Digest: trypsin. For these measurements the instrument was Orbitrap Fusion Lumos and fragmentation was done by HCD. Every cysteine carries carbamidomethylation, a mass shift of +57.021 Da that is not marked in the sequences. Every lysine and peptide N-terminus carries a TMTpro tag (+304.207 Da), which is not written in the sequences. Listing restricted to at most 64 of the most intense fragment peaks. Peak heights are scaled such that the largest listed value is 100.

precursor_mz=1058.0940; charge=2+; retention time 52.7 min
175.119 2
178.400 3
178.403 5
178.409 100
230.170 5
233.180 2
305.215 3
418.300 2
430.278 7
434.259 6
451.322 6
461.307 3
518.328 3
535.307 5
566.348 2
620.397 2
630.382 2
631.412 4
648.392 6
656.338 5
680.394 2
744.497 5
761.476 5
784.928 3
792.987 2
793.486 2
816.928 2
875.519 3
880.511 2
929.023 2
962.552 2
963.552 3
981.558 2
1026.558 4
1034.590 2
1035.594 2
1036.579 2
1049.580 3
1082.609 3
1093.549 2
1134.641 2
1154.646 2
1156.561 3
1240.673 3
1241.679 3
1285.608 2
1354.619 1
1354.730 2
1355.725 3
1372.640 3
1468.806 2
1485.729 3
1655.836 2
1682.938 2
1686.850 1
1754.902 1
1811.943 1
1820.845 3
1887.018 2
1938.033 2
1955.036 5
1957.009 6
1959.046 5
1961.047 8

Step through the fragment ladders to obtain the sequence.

The neutral mass is 2114.173 Da for the 2+ precursor at m/z 1058.0940.

y ladder from the C-terminus, baseline water + proton = 19.018:
y1 451.322: +432.304 = K(+304.21)
y2 566.348: +115.026 = maybe D
y3 680.394: +114.046 = N
y5 880.511: +200.117 = a gap that fits L/I + S, or T + V (order open)
y6 981.558: +101.047 = T
y7 1082.609: +101.051 = T
y9 1240.673: +158.064 = a gap that fits A + S, or G + T (order open)
y10 1354.730: +114.057 = N
Between the last y ion and the whole peptide (MH+): 760.45 = residues not identified by this step

Take a proton (1.007) as the start and read the b series from the N-terminus:
b1 434.259: +433.252 = E with the terminal +304.21
b2 535.307: +101.048 = T
b3 648.392: +113.085 = L/I
b4 761.476: +113.084 = L/I
b5 875.519: +114.043 = N
b6 962.552: +87.033 = S
b8 1134.641: +172.089 = a gap that fits A + T (order open)

b 962.552 plus y 1082.609 differs from the neutral mass plus two protons by 71.03 = A

Result: ETLLNSATT[gap 200.117]N[gap 115.026]K, incomplete where a mass is shown. I and L are not distinguished.

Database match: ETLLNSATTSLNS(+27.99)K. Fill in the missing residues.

- SL: calculated 200.116, observed 200.117
- S(+27.99): calculated 115.027, observed 115.026
Total: 2114.172 Da calculated, 2114.173 Da from the precursor.

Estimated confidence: fairly confident
Explained peaks: 648.392 (b3+); 434.259 (b1+); 451.322 (y1+); 535.307 (b2+); 761.476 (b4+); 1049.580 (prec-NH3++); 963.552 (y6-H2O+); 1082.609 (y7+); 1241.679 (y9+ isotope); 875.519 (b5+); 305.215 (whole tag); 1240.673 (y9+); 880.511 (y5+); 566.348 (y2+); 981.558 (y6+); 680.394 (y3+); 962.552 (b6+); 620.397 (a3+); 1134.641 (b8+); 630.382 (b3-H2O+); 1354.730 (y10+)